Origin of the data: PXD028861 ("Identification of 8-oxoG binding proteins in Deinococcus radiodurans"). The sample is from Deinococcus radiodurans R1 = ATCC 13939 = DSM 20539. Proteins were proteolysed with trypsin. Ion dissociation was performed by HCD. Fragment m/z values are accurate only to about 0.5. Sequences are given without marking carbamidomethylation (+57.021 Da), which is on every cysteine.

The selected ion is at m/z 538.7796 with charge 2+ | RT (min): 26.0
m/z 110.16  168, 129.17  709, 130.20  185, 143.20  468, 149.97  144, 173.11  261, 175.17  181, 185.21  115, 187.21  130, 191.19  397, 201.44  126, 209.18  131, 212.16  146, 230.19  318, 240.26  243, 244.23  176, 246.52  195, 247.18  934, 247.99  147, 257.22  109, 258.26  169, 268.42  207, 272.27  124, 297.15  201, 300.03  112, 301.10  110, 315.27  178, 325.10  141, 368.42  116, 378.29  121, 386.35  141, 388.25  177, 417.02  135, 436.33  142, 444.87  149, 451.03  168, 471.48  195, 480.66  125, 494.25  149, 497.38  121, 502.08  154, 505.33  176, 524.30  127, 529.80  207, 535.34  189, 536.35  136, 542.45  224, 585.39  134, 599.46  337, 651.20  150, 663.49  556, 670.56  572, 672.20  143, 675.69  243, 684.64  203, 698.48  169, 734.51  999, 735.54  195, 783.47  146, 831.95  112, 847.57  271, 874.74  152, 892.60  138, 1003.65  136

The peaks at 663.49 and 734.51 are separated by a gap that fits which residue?
Gap: 71.02 | Match: alanine (A) | Residue mass: 71.04

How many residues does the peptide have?
Length: 11 residues.

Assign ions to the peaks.
129.17,b2
175.17,y1
212.16,b3-H2O
230.19,b3
268.42,y5^2
315.27,a4
386.35,a5
388.25,y4
524.30,b6-H2O
529.80,precursor-H2O^2
535.34,y5
542.45,b6
663.49,y6
734.51,y7
735.54,y7 M+1
847.57,y8

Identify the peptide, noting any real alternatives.
AGTLAQM(+15.99)AAAR
Confidence: 0.99
Lower-ranked matches: none found